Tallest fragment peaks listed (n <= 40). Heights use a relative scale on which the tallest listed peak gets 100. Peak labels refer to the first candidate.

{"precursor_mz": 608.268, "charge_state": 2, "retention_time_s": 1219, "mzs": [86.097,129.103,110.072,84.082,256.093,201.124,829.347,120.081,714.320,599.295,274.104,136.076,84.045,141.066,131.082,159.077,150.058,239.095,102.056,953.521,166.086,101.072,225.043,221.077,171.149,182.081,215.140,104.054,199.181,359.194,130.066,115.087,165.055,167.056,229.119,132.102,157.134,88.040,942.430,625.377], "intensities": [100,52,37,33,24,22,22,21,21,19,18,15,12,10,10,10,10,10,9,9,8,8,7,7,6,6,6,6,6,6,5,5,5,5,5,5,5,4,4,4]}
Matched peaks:
- y1, 182.081
- y5, 599.295
- y6, 714.320
- y7, 829.347
- y8, 942.430
- b2, 159.077
- b3, 274.104
- b2-18, 141.066
- b3-18, 256.093
- a2, 131.082
- int. DI-28, 201.124
- int. DI, 229.119
- imm(L/I), 86.097
- imm(D), 88.040
- imm(F), 120.081
- imm(Y), 136.076
Candidate sequences:
1) ASDIDN[+0.9840]GFRGY - very high, 99%
Backbone bonds with an ion: 6 of 10 | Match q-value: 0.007 | Order not shown by the fragments: A1-S2, G7-G10

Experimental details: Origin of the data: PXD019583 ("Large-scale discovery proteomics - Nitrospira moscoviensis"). The biological source of the sample is Nitrospira moscoviensis. Recorded for this sample: strain: M-1; genome: NZ_CP011801.1; material: cells; medium: NOB mineral salts medium with nitrite; setting: membrane bioreactor, steady state; extract: membrane protein fraction (DDM solubilised). Enzyme: chymotrypsin. Instrument for these spectra: Q Exactive.